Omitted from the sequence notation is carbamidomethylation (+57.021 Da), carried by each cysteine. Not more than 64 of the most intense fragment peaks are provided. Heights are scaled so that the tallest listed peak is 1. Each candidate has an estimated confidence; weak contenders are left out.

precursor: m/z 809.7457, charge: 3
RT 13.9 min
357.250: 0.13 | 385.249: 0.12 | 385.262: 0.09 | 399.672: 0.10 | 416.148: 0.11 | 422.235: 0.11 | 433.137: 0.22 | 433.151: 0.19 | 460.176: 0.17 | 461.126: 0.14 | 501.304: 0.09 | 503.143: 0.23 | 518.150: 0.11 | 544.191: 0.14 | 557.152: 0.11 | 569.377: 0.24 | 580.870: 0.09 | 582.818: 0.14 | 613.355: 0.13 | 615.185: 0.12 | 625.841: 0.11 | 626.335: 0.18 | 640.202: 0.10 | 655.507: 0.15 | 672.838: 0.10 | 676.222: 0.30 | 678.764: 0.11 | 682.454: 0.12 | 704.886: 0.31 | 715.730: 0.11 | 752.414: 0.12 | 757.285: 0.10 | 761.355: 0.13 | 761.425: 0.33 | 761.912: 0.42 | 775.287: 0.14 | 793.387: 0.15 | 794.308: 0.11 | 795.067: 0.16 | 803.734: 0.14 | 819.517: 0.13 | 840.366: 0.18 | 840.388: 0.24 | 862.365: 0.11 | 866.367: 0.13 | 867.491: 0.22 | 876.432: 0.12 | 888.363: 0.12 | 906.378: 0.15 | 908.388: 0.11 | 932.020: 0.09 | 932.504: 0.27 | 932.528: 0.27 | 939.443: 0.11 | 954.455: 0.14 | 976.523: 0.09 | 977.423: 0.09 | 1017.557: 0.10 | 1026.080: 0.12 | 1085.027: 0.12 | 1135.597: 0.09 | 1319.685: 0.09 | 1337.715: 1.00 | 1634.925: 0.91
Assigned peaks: 385.262 = y3 | 569.377 = y5 | 625.841 = y12^2 | 676.222 = b6-H2O | 682.454 = y6 | 704.886 = y14^2 | 752.414 = y15-H2O^2 | 761.425 = y15^2 | 775.287 = b7-H2O | 803.734 = precursor-H2O^3 | 819.517 = y7 | 867.491 = y17^2 | 888.363 = b8-H2O | 906.378 = b8 | 932.020 = y18^2 | 1017.557 = y20-NH3^2 | 1026.080 = y20^2 | 1319.685 = y13-H2O | 1337.715 = y13 | 1634.925 = y16
Call: CTDTSEVILASSGGETHIAIPLR - almost certain, 99%
Precursor mass error: +1.7 ppm
Intensity explained: 43%
Bond coverage: 12 of 22
Organism: Mus musculus
Order taken from the database: C1-D3, T4-S5, S12-T16, A19-I20, P21-R23

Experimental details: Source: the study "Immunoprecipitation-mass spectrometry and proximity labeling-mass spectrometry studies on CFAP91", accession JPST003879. The sample was sourced from Mus musculus. Recorded for this sample: method: nanoLC-MS/MS, timsTOF Pro. The sample was digested using trypsin.